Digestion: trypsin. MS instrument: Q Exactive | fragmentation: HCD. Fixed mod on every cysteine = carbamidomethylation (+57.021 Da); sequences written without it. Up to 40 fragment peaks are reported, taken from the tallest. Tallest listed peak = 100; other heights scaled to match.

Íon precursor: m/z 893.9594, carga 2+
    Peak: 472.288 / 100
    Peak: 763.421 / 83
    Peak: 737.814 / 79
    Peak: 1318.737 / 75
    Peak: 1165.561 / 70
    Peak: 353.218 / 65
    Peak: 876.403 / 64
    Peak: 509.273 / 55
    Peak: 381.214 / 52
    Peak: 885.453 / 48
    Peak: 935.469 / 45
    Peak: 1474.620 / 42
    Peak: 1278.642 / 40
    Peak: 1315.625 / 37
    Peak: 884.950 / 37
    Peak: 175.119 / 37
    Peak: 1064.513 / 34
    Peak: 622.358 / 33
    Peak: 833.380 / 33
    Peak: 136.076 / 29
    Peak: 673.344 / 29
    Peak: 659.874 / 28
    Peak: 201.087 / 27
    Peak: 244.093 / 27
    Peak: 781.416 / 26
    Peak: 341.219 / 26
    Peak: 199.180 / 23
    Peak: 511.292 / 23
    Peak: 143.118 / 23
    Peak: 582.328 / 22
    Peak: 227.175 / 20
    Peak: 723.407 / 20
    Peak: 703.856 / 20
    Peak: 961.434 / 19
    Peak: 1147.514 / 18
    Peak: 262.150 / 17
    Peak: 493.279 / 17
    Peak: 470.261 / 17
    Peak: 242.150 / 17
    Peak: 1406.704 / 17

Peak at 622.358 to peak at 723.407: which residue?
The spacing comes out at 101.049. That corresponds to threonine (T), residue mass 101.048.

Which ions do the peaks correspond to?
[(175.119, "y1"), (242.150, "IQ internal"), (262.150, "y2"), (353.218, "a4"), (381.214, "b4"), (472.288, "y4"), (509.273, "b5"), (622.358, "b6"), (703.856, "y13 2+"), (723.407, "b7"), (763.421, "y7"), (884.950, "prec-H2O 2+"), (885.453, "prec-NH3 2+"), (935.469, "y9"), (1064.513, "y10"), (1165.561, "y11"), (1278.642, "y12"), (1315.625, "b13"), (1406.704, "y13")]

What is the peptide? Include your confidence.
[-17.0265]-QVGIQLTEGDGPHPLSR (0.99)

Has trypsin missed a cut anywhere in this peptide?
None.

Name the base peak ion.
At m/z 472.288 the ion is y4, which denotes the last 4 residues (PLSR), charge 1+.